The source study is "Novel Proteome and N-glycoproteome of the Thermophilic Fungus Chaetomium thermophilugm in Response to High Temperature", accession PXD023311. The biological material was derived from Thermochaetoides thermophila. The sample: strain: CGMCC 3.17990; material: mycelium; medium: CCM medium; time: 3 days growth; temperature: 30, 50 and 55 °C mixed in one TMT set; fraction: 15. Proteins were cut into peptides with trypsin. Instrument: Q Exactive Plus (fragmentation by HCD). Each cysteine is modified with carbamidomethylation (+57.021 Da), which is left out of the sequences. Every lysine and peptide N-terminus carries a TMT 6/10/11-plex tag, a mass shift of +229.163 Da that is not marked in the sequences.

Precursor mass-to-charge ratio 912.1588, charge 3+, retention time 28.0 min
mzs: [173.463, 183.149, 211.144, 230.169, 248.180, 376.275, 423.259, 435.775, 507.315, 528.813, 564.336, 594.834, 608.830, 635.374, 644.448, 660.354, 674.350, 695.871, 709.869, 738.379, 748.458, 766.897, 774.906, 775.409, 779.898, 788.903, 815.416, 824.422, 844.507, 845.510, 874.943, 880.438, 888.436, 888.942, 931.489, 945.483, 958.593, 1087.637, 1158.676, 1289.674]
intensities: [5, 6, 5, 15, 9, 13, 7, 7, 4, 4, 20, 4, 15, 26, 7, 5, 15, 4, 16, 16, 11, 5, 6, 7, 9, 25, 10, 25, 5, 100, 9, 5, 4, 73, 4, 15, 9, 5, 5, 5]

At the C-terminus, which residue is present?
Lysine, i.e. K.

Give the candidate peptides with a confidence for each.
GKPEWCMAGTAEIPLAGMK (99%)

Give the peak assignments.
internal-IP-28 183.149
internal-IP 211.144
tag ion 230.169
y1 376.275
y6(2+) 423.259
b4(2+) 435.775
y2 507.315
b5(2+) 528.813
y3 564.336
b6(2+) 608.830
y4 635.374
b2 644.448
b7(2+) 674.350
b8(2+) 709.869
b9(2+) 738.379
y5 748.458
b10-18(2+) 779.898
b10(2+) 788.903
b11-18(2+) 815.416
b11(2+) 824.422
y6 845.510
b12(2+) 888.942
b13(2+) 945.483
y7 958.593
y8 1087.637
y9 1158.676

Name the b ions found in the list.
b2, b4, b5, b6, b7, b8, b9, b10, b11, b12 and b13.